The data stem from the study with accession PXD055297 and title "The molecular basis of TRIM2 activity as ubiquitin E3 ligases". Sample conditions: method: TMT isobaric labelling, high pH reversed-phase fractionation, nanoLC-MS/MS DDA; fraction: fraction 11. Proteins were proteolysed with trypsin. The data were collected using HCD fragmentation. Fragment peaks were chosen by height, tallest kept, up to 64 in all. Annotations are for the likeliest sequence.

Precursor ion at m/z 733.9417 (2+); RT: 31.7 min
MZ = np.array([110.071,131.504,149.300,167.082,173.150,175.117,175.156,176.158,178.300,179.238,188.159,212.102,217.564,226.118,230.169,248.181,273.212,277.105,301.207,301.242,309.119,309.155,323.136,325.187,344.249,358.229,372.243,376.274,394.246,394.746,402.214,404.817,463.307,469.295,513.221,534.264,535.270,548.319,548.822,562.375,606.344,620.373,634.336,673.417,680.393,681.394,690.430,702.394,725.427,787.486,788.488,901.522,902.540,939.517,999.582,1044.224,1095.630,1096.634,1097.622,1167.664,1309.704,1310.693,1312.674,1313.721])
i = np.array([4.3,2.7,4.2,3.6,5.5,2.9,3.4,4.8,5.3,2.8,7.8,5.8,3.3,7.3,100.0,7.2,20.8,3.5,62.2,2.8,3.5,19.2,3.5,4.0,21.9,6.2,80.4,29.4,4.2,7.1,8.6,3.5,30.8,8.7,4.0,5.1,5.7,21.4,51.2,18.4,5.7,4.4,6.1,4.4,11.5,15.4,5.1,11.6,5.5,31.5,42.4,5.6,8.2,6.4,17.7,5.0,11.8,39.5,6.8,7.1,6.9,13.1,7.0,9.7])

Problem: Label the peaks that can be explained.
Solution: y1 376.274, y2 463.307, y3 562.375, y4 690.430, y5 787.486, y5(2+) 394.246, y6 901.522, y8 1095.630, y8(2+) 548.319, b1 301.207, b2 372.243, b3 469.295, b5 680.393, a1 273.212, a2 344.249, precursor-NH3(2+) 725.427, internal PN 212.102, internal PQ 226.118, internal PPN 309.155, internal PQV 325.187, internal PPNPQ 534.264, intact tag 230.169

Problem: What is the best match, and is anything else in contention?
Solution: [+229.1629]-AAPPNPQVSK[+229.1629] [firm]

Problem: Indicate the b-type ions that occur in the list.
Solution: b1, b2, b3 and b5.

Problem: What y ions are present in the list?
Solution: y1, y2, y3, y4, y5, y6 and y8.